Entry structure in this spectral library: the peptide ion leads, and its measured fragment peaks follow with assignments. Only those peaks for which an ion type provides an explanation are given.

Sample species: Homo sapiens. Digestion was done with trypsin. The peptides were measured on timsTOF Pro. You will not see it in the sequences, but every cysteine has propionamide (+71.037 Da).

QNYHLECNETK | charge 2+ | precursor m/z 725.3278
```
243.11	0.08 <b2>
248.16	0.09 <y2>
301.13	0.05 <int. YH>
406.17	0.05 <b3>
491.25	0.06 <y4>
522.74	0.13 <y8++>
525.22	0.10 <b4-H2O>
526.21	0.15 <b4-NH3>
592.74	0.06 <b9-H2O++>
593.24	0.08 <b9-NH3++>
638.30	0.08 <b5-H2O>
639.29	0.07 <b5-NH3>
665.29	0.23 <y5>
716.32	0.54 <precursor-H2O++>
716.82	1.00 <precursor-NH3++>
767.35	0.09 <b6-H2O>
768.33	0.16 <b6-NH3>
794.34	0.29 <y6>
907.42	0.24 <y7>
942.38	0.07 <b7-NH3>
1044.48	0.18 <y8>
1207.54	0.06 <y9>
```
Match probability: 99%

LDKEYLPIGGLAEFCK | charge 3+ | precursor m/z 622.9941
```
321.16	0.06 <y2>
419.71	0.06 <y7++>
430.23	0.19 <b7++>
439.22	0.05 <y8-H2O++>
468.22	0.06 <y3>
515.28	0.08 <b9++>
553.29	0.16 <y10++>
597.27	0.25 <y4>
601.32	0.06 <y11-NH3++>
621.32	0.06 <a5>
649.32	0.25 <b5>
668.31	0.58 <y5>
762.40	0.74 <b6>
781.39	0.23 <y6>
838.41	0.23 <y7>
859.47	0.08 <b7>
895.43	1.00 <y8>
972.54	0.06 <b8>
1008.52	0.10 <y9>
1086.58	0.12 <b10>
1105.57	0.14 <y10>
```
Match probability: 99%

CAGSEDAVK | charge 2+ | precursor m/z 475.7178
```
303.11	0.07 <b3>
317.22	0.12 <y3>
561.30	0.06 <y5>
705.34	1.00 <y7>
776.38	0.35 <y8>
```
Match probability: 98%